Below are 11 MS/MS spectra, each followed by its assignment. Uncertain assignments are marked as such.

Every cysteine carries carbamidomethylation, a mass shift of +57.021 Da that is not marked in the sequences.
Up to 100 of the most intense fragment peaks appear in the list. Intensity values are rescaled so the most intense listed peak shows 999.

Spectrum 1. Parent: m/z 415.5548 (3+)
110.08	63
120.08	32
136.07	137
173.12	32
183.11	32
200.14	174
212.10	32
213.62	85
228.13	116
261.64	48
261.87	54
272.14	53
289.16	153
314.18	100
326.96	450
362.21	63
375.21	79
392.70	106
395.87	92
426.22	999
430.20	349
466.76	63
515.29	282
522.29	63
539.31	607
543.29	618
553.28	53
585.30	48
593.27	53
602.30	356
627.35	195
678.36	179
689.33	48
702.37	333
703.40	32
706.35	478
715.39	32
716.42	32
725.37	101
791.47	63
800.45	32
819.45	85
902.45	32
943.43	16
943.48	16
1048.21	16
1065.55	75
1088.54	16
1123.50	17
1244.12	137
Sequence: RGESIYLHNR - 0.99
Monoisotopic mass: 1243.6422 Da | Precursor error: +0.3 ppm | Bond coverage: 6 of 9 | Residues the ladder does not order: G2-S4, N9-R10
Labelled peaks: 426.22 [y3]; 543.29 [b5]; 539.31 [y4]; 706.35 [b6]; 430.20 [b4]; 702.37 [y5]; 515.29 [a5]; 678.36 [a6]; 289.16 [y2]; 136.07 [imm(Y)]; 213.62 [y3^2]; 819.45 [b7]; 522.29 [y4-NH3]; 272.14 [y2-NH3]; 689.33 [b6-NH3]; 261.64 [y4-NH3^2]; 1088.54 [y9]

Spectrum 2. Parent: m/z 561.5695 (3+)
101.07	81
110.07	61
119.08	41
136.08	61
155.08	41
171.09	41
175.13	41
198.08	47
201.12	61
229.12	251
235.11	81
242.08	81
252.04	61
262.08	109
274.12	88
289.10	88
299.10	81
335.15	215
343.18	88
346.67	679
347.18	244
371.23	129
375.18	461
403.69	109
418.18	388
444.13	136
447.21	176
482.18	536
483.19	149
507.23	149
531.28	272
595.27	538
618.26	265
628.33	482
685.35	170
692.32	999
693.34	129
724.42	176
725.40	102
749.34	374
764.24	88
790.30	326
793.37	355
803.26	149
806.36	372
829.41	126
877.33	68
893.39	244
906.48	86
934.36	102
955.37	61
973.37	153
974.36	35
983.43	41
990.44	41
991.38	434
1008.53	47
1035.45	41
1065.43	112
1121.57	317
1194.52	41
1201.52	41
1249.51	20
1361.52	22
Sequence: IDTCQGDSGGPLM[Oxidation]CR - 0.99
Monoisotopic mass: 1681.6858 Da | Precursor error: +0.5 ppm | Bond coverage: 9 of 14 | Residues the ladder does not order: I1-D2, T3-Q5, G6-D7, C14-R15
Labelled peaks: 692.32 [y5]; 346.67 [y5^2]; 595.27 [y4]; 482.18 [y3]; 628.33 [y5-CH4SO]; 375.18 [y6^2]; 991.38 [b10]; 418.18 [y3-CH4SO]; 749.34 [y6]; 806.36 [y7]; 790.30 [b7]; 618.26 [b5]; 229.12 [b2]; 893.39 [y8]; 335.15 [y2]; 973.37 [b10-H2O]; 1065.43 [y10]; 262.08 [TC internal]; 403.69 [y7^2]; 934.36 [b9]; 289.10 [CQ internal]; 877.33 [b8]; 201.12 [a2]; 1201.52 [b12]; 974.36 [b10-NH3]

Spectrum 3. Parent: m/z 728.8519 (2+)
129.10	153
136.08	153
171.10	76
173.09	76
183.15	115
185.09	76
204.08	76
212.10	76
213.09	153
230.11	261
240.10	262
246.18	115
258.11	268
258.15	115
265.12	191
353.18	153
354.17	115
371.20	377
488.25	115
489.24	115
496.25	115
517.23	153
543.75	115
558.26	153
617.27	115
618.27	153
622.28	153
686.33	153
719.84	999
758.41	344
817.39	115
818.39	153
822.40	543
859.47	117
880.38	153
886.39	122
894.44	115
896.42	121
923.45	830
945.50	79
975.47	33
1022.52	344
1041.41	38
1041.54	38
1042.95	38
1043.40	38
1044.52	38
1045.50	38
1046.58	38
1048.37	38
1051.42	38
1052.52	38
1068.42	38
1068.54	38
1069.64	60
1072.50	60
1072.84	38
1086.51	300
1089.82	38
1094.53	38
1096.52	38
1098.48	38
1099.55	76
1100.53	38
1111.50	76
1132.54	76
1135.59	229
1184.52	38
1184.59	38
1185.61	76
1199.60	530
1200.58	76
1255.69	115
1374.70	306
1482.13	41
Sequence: QELYTSLQM[Oxidation]AEK - 0.90
Monoisotopic mass: 1455.6915 Da | Precursor error: -1.6 ppm | Bond coverage: 5 of 11 | Residues the ladder does not order: Q1-E2, S6-L7, Q8-K12
Labelled peaks: 719.84 [precursor-H2O^2]; 923.45 [y8]; 822.40 [y7]; 1199.60 [y10]; 371.20 [b3]; 1086.51 [y9]; 258.11 [b2]; 240.10 [b2-H2O]; 230.11 [a2]; 1135.59 [y10-CH4SO]; 265.12 [YT internal]; 129.10 [y1-H2O]; 136.08 [imm(Y)]; 353.18 [b3-H2O]; 517.23 [b4-NH3]; 618.27 [b5-NH3]; 622.28 [y5]; 818.39 [b7-NH3]; 258.15 [y2-H2O]; 354.17 [b3-NH3]; 543.75 [y9^2]

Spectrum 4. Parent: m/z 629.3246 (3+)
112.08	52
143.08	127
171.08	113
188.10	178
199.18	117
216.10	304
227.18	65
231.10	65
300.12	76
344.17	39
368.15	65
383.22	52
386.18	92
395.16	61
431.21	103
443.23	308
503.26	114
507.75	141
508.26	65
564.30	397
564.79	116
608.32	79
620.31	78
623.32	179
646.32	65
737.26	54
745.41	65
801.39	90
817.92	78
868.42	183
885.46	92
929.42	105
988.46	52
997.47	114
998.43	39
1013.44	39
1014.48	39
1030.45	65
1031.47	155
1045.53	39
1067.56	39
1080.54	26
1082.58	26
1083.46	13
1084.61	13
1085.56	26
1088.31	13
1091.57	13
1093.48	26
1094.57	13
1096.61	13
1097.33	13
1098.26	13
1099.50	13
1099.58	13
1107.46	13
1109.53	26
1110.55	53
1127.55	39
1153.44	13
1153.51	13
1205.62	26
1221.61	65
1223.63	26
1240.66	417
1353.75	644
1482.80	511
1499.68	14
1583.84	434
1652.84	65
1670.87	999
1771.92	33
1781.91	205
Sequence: NTSTELIIEPERPSSGR - 0.99
Monoisotopic mass: 1884.9541 Da | Precursor error: -1.1 ppm | Bond coverage: 10 of 16 | Residues the ladder does not order: P10-R12, P13-R17
Labelled peaks: 1670.87 [y15]; 1353.75 [y12]; 1482.80 [y13]; 1583.84 [y14]; 1240.66 [y11]; 564.30 [y10^2]; 443.23 [y8^2]; 216.10 [b2]; 868.42 [y8-NH3]; 623.32 [precursor-H2O^3]; 188.10 [a2]; 507.75 [y9^2]; 503.26 [y5]; 997.47 [y9-NH3]; 431.21 [STEL internal]; 885.46 [y8]; 231.10 [TE internal]; 1652.84 [y15-H2O]; 1110.55 [y10-NH3]; 1014.48 [y9]; 1771.92 [y16]; 1223.63 [y11-NH3]

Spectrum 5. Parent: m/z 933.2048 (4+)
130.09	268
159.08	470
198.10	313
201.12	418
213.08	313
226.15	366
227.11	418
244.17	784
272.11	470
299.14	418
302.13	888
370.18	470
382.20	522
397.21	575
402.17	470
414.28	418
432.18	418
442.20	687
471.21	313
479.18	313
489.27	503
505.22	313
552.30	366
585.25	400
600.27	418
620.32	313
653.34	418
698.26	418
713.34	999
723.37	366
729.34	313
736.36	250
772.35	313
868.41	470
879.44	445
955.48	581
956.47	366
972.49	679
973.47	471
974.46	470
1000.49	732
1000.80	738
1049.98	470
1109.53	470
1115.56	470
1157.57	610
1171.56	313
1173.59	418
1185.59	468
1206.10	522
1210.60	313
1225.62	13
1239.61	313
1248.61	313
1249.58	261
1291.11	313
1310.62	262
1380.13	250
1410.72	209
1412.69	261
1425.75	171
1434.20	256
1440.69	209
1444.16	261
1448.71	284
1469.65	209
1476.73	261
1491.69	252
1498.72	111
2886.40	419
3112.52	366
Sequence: GTGTAETLLQNAYQAIHNELRGM[Oxidation]SGQPLEGCTAPK - 0.60
Labelled peaks: 713.34 [b8-H2O]; 302.13 [TAE internal]; 244.17 [y2]; 1000.49 [y27^3]; 972.49 [b10]; 1157.57 [b12]; 955.48 [b10-NH3]; 879.44 [y32^4]; 2886.40 [y26]; 299.14 [b4-H2O]; 600.27 [b7-H2O]; 3112.52 [y28]; 1448.71 [b14]; 130.09 [y1-NH3]; 1491.69 [y27-NH3^2]

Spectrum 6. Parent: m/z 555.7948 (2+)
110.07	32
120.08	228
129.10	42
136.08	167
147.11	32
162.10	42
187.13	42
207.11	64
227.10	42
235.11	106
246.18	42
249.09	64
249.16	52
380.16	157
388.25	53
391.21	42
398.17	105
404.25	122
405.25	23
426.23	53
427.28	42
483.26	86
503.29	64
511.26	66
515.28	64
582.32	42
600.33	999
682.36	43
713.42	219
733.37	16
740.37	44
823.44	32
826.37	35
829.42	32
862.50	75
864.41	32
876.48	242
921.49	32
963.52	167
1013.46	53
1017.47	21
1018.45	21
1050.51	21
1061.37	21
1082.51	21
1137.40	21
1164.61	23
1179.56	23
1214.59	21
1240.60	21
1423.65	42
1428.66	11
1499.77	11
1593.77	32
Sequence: SFYLDLPAGK - 0.90
Monoisotopic mass: 1109.5757 Da | Precursor error: -0.6 ppm | Bond coverage: 4 of 9 | Residues the ladder does not order: S1-F2, D5-G9
Labelled peaks: 600.33 [y6]; 876.48 [y8]; 120.08 [imm(F)]; 713.42 [y7]; 136.08 [imm(Y)]; 380.16 [b3-H2O]; 235.11 [b2]; 398.17 [b3]; 483.26 [a4]; 511.26 [b4]; 207.11 [a2]; 582.32 [y6-H2O]; 147.11 [y1]

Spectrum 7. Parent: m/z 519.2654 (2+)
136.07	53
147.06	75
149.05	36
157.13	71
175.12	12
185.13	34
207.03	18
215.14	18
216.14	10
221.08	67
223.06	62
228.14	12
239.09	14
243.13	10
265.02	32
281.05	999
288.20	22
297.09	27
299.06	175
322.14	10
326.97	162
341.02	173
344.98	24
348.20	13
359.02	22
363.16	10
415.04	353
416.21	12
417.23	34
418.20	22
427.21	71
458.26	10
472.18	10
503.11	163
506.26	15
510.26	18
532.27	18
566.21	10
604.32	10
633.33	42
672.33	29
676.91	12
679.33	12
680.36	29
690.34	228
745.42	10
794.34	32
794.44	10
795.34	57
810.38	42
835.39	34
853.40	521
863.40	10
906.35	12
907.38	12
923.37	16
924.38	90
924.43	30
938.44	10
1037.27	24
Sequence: AIYGTDELR - 0.99
Monoisotopic mass: 1036.5189 Da | Precursor error: -2.6 ppm | Bond coverage: 6 of 8 | Residues the ladder does not order: A1-I2, D6-E7
Labelled peaks: 853.40 [y7]; 690.34 [y6]; 427.21 [y7^2]; 157.13 [a2]; 136.07 [imm(Y)]; 633.33 [y5]; 185.13 [b2]; 835.39 [y7-H2O]; 672.33 [y6-H2O]; 418.20 [y7-H2O^2]; 288.20 [y2]; 510.26 [precursor-H2O^2]; 532.27 [y4]; 506.26 [b5]; 175.12 [y1]; 322.14 [YGT internal]; 863.40 [b8]

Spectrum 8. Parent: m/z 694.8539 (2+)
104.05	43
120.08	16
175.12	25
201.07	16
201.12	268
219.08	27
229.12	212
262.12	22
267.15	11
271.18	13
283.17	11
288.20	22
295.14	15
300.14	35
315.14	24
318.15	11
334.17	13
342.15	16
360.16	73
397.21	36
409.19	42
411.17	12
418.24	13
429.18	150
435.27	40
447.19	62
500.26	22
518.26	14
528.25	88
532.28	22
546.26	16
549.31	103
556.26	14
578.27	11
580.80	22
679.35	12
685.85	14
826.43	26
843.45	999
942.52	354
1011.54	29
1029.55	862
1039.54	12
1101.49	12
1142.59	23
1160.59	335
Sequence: DLMSVFFNFIR - 0.99
Monoisotopic mass: 1387.6958 Da | Precursor error: -1.9 ppm | Bond coverage: 8 of 10 | Residues the ladder does not order: D1-L2
Labelled peaks: 843.45 [y6]; 1029.55 [y8]; 942.52 [y7]; 1160.59 [y9]; 201.12 [a2]; 229.12 [b2]; 429.18 [b4-H2O]; 549.31 [y4]; 528.25 [b5-H2O]; 360.16 [b3]; 447.19 [b4]; 104.05 [imm(M)]; 409.19 [FFN internal]; 435.27 [y3]; 300.14 [MSV-H2O internal]; 1011.54 [y8-H2O]; 219.08 [MS internal]; 826.43 [y6-NH3]; 175.12 [y1]; 1142.59 [y9-H2O]; 580.80 [y9^2]; 262.12 [FN internal]; 288.20 [y2]; 532.28 [y4-NH3]; 120.08 [imm(F)]; 546.26 [b5]; 201.07 [MS-H2O internal]; 342.15 [b3-H2O]; 295.14 [FF internal]; 556.26 [FFNF internal]; 685.85 [precursor-H2O^2]; 518.26 [a5]; 418.24 [y3-NH3]; 271.18 [y2-NH3]; 334.17 [SVF internal]; 679.35 [y5-NH3]; 318.15 [MSV internal]; 267.15 [FF-CO internal]

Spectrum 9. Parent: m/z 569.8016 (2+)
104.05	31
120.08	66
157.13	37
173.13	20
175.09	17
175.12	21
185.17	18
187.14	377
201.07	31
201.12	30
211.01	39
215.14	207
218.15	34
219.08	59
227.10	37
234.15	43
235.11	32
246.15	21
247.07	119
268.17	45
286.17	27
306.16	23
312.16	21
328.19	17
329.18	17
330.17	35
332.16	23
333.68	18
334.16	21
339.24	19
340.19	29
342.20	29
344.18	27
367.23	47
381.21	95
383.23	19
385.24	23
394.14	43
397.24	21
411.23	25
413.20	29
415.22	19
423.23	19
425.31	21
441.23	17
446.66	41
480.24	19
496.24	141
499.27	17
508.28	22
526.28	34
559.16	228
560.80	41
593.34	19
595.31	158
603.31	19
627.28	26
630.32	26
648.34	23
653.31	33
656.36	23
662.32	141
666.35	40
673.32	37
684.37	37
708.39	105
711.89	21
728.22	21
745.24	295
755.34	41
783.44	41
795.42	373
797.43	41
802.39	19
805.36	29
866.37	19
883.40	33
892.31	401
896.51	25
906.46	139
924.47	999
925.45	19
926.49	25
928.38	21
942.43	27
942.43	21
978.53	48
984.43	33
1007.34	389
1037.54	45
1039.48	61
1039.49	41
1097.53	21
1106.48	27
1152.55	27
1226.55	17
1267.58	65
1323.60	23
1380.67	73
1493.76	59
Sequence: TLESLVDFSK - 0.99
Monoisotopic mass: 1137.5918 Da | Precursor error: -2.7 ppm | Bond coverage: 8 of 9 | Protein match: Hydroxyacyl-coenzyme A dehydrogenase, mitochondrial (HADH, P00348) | Residues the ladder does not order: S9-K10
Labelled peaks: 924.47 [y8]; 187.14 [a2]; 795.42 [y7]; 215.14 [b2]; 595.31 [y5]; 496.24 [y4]; 906.46 [y8-H2O]; 708.39 [y6]; 381.21 [y3]; 120.08 [imm(F)]; 1037.54 [y9]; 234.15 [y2]; 560.80 [precursor-H2O^2]; 201.12 [SL internal]; 413.20 [b4-H2O]; 344.18 [b3]; 173.13 [SL-CO internal]; 415.22 [SLVD internal]

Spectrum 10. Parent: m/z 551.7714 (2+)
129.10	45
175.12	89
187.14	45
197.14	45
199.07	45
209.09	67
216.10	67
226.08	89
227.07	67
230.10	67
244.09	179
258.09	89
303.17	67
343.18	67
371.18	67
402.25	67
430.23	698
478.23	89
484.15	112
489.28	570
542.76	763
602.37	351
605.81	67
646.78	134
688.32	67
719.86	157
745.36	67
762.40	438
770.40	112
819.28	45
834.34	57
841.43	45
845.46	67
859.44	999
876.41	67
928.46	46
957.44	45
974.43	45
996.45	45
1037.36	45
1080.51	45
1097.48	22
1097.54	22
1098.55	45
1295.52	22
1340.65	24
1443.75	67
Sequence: QDPCISVQR - 0.99
Monoisotopic mass: 1101.5237 Da | Precursor error: +4.1 ppm | Bond coverage: 7 of 8 | Residues the ladder does not order: Q1-D2
Labelled peaks: 859.44 [y7]; 542.76 [precursor-H2O^2]; 430.23 [y7^2]; 489.28 [y4]; 762.40 [y6]; 602.37 [y5]; 244.09 [b2]; 484.15 [b4-NH3]; 175.12 [y1]; 226.08 [b2-H2O]; 258.09 [PC internal]; 303.17 [y2]; 371.18 [PCI internal]; 402.25 [y3]; 745.36 [y6-NH3]; 841.43 [y7-H2O]; 957.44 [y8-NH3]

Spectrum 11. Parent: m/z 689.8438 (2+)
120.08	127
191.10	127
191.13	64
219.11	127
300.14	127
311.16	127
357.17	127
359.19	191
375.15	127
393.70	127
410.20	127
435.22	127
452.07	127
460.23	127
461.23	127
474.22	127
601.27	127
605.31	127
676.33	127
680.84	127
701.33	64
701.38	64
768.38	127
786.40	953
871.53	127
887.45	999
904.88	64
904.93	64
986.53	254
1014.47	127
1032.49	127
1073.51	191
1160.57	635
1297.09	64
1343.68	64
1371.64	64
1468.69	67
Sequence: AFSSVTPASATPDK - 0.90
Monoisotopic mass: 1377.6776 Da | Precursor error: -3.3 ppm | Bond coverage: 5 of 13 | Residues the ladder does not order: A1-F2, P7-T11, P12-K14
Labelled peaks: 887.45 [y9]; 786.40 [y8]; 1160.57 [y12]; 986.53 [y10]; 359.19 [y3]; 219.11 [b2]; 357.17 [TPAS internal]; 393.70 [y8^2]; 435.22 [y9-H2O^2]; 601.27 [y6-NH3]; 680.84 [precursor-H2O^2]; 768.38 [y8-H2O]

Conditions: The sample material stems from Sus scrofa domesticus. Protease: trypsin. Acquisition instrument: TripleTOF 5600.